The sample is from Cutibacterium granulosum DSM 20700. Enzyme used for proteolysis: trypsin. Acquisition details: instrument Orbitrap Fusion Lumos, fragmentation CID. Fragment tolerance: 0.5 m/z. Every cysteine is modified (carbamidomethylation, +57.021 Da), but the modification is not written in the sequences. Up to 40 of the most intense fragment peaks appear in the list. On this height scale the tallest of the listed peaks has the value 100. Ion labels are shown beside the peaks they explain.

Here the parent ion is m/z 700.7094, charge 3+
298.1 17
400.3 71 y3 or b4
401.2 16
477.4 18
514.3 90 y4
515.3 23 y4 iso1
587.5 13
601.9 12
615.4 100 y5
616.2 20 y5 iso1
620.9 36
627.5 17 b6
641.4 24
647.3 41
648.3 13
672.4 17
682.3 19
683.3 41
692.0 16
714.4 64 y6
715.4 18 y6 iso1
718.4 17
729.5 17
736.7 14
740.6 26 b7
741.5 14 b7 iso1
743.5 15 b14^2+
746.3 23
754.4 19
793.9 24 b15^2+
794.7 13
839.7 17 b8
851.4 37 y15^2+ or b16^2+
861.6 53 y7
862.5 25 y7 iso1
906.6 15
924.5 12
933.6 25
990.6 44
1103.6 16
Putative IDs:
1) VGDKVQIVGDDLFVTNPQR - 99%
Modifications: none | Elemental formula: C92H150N26O30 | Theoretical neutral mass: 2099.1011 Da | Precursor error: +2.5 ppm | Intensity explained: 55% | Bond coverage: 7 of 18 | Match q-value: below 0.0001 | Protein match: Enolase (eno, U1F899) | Taxon: Cutibacterium granulosum | Measured neutral mass: 2099.106 Da | Stretches of unproven order: V1-Q6, G9-L12, N16-R19